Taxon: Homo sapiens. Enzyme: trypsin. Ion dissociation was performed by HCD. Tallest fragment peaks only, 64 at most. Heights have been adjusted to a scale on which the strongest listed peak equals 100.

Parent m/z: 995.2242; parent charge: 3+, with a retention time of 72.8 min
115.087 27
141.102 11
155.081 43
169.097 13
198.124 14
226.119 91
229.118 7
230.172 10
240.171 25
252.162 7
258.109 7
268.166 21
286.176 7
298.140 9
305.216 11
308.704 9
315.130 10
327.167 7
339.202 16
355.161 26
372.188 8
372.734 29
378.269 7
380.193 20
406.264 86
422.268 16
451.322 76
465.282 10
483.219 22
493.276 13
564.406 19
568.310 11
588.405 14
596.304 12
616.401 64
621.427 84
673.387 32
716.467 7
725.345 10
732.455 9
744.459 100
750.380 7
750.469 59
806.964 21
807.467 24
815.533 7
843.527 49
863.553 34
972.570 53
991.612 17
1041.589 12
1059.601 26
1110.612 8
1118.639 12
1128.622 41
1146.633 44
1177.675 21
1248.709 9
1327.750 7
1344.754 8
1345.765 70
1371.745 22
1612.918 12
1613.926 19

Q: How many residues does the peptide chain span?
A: The peptide is 23 residues long.

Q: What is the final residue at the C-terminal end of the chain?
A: Lysine, K.

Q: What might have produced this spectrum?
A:
* (tmtpro)-TPIQVESSPQPGLPAGEQLEGLK(tmtpro) 99%

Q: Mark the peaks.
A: int PA-CO = 141.102, int PG = 155.081, int PA = 169.097, int PQ-CO = 198.124, int PQ = 226.119, int VE = 229.118, int EQ = 258.109, int PGL = 268.166, intact tag = 305.216, int GEQ = 315.130, int PIQ = 339.202, int PAGE = 355.161, a1 = 378.269, int PQPG = 380.193, b1 = 406.264, y1 = 451.322, int PAGEQ = 483.219, int PQPGL = 493.276, y2 = 564.406, a3 = 588.405, int PAGEQL = 596.304, b3 = 616.401, y3 = 621.427, y10^2 = 673.387, a4 = 716.467, y4-H2O = 732.455, b4 = 744.459, y4 = 750.469, y13^2 = 806.964, y13^2 isotope = 807.467, a5 = 815.533, b5 = 843.527, y5 = 863.553, b6 = 972.570, y6 = 991.612, b7-H2O = 1041.589, b7 = 1059.601, a8 = 1118.639, b8-H2O = 1128.622, b8 = 1146.633, y8 = 1177.675, y9 = 1248.709, y10-H2O = 1327.750, y10 = 1345.765, b10 = 1371.745, y13 = 1612.918, y13 isotope = 1613.926